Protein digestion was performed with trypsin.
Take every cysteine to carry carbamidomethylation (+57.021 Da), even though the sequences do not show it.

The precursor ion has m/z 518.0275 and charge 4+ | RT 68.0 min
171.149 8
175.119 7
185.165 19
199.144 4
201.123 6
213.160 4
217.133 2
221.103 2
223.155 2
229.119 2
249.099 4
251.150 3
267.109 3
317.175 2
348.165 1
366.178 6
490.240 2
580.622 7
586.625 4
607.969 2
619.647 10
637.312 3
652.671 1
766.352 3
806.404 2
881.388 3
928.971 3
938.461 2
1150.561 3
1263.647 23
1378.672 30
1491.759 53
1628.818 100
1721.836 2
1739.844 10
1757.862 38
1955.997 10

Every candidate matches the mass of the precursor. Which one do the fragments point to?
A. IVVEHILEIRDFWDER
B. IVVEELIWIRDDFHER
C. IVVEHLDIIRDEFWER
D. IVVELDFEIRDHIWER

C. Matched ions (b and y): 11 for A, 10 for B, 16 for C and 10 for D.

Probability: 0.99
Interpreted peaks: y1 at 175.119 | y3 at 490.240 | y4 at 637.312 | y5 at 766.352 | y8 at 1150.561 | y9 at 1263.647 | y10 at 1378.672 | y11 at 1491.759 | y12 at 1628.818 | y13 at 1757.862 | y13+++ at 586.625 | y14++ at 928.971 | y14+++ at 619.647 | y15 at 1955.997 | y15+++ at 652.671 | b2 at 213.160 | y12-NH3++ at 806.404 | y13-H2O at 1739.844 | a2 at 185.165 | internal VV-CO at 171.149 | internal VV at 199.144 | internal VE-CO at 201.123 | internal HL-CO at 223.155 | internal VE at 229.119 | internal EH-H2O at 249.099 | internal HL at 251.150 | internal EH at 267.109 | internal VEH-H2O at 348.165 | internal VEH at 366.178